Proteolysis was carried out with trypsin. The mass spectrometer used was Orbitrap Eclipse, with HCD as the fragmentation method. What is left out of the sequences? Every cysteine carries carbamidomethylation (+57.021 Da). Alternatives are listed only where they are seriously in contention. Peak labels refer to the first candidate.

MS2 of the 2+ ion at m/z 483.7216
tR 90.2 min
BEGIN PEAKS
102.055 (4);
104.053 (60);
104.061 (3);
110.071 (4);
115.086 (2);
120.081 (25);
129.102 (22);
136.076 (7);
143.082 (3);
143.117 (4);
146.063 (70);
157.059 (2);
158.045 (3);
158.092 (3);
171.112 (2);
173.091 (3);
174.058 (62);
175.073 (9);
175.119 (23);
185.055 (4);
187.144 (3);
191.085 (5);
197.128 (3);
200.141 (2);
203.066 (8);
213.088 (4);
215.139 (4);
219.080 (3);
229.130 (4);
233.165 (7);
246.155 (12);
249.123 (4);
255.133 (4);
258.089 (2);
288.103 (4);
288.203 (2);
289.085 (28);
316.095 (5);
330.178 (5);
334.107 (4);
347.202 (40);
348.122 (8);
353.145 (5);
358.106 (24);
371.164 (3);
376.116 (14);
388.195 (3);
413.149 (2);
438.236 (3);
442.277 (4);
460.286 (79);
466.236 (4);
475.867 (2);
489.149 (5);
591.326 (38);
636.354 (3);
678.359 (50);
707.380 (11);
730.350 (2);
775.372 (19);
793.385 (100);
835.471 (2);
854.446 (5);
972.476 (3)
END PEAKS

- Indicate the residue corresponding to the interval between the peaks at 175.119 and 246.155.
  The gap amounts to 71.036; the matching residue is alanine (A) at residue mass 71.037.

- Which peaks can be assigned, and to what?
  104.053 imm(M); 146.063 a1; 158.092 y1-NH3; 173.091 int. TA; 174.058 b1; 175.073 int. DS-CO; 175.119 y1; 185.055 int. DS-H2O; 187.144 int. LT-CO; 191.085 int. SM-CO; 197.128 int. LT-H2O; 203.066 int. DS; 215.139 int. LT; 219.080 int. SM; 229.130 y2-NH3; 246.155 y2; 289.085 b2; 316.095 int. DSM-H2O; 330.178 y3-NH3; 334.107 int. DSM; 347.202 y3; 348.122 a3; 358.106 b3-H2O; 376.116 b3; 388.195 y7-H2O^2; 442.277 y4-H2O; 460.286 y4; 489.149 b4-H2O; 591.326 y5; 678.359 y6; 775.372 y7-H2O; 793.385 y7

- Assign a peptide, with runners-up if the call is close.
  [Acetyl]-MDSMLTAR
Certainty: very high

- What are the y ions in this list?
  y1, y2, y3, y4, y5, y6 and y7.

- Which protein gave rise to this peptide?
  Alanine--tRNA ligase (Aars1, G3IG23), residues 1 to 8.

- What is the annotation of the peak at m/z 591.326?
  m/z 591.326 is labelled y5, which refers to the last 5 residues (MLTAR), charge 1+.

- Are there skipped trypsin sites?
  Missed sites: 0.